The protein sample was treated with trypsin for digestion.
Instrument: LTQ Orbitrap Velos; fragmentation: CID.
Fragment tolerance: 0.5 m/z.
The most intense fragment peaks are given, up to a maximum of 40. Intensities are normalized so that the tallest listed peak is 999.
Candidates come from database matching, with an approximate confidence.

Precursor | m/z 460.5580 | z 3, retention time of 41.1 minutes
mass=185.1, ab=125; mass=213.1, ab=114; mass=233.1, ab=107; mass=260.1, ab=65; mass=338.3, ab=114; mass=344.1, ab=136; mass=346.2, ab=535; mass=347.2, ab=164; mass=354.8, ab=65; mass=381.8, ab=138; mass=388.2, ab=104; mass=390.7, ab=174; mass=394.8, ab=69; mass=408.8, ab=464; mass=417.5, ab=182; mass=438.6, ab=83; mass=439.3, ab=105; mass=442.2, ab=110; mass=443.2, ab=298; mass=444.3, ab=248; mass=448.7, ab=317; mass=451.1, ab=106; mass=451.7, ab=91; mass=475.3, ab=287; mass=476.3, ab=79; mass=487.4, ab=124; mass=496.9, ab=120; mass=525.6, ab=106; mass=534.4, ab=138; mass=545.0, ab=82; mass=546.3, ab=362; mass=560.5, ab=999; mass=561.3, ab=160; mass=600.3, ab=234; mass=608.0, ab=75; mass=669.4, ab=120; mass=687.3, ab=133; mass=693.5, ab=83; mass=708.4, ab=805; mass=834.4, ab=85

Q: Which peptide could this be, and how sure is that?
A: HDSFISFASSPGK - near certain

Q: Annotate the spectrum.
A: 408.8 b7-H2O++, 546.3 y6, 475.3 y5, 600.3 b5, 390.7 y8++, 381.8 y8-H2O++, 344.1 b6++, 687.3 b6, 487.4 b4, 496.9 b9++, 669.4 b6-H2O, 388.2 y4, 834.4 b7, 693.5 y7, 476.3 y5 isotope

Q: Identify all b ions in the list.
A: b4, b5, b6, b7 and b9.